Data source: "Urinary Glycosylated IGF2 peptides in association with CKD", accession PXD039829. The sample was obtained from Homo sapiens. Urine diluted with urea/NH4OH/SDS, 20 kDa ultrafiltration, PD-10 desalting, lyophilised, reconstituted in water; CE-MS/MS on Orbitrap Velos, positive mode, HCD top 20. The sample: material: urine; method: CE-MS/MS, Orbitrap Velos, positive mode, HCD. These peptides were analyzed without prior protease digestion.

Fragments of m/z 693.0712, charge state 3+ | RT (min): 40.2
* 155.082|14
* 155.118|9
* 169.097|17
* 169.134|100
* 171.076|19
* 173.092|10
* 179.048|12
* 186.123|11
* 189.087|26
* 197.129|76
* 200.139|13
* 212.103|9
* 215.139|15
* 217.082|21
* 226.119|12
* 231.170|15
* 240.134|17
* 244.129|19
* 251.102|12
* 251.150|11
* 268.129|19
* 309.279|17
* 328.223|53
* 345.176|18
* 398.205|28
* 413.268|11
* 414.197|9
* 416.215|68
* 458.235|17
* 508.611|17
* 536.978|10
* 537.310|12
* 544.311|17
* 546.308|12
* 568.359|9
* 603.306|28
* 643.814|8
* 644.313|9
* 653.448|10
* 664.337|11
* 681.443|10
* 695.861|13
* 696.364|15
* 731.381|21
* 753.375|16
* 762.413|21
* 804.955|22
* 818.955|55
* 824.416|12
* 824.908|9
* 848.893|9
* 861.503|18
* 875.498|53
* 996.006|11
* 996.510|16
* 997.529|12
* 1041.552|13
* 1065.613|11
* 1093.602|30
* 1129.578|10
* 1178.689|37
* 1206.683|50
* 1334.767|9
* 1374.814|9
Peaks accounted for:
231.170: y(2)
328.223: y(3)
217.082: b(2)
345.176: b(3)
173.092: b(3)++
416.215: b(4)
544.311: b(5)
762.413: b(14)++
818.955: b(15)++
875.498: b(16)++
398.205: b(4)-H2O
189.087: a(2)
Leading candidate: SEKAKPALEDLRQGLLPVL
Match confidence: highly likely
PTMs: none
Error: -1.2 ppm
Intensity explained: 30%
Source protein: Apolipoprotein A-I (APOA1, P02647)
Position in protein: 228-246
Residues the ladder does not order: S1-E2, P6-G14, V18-L19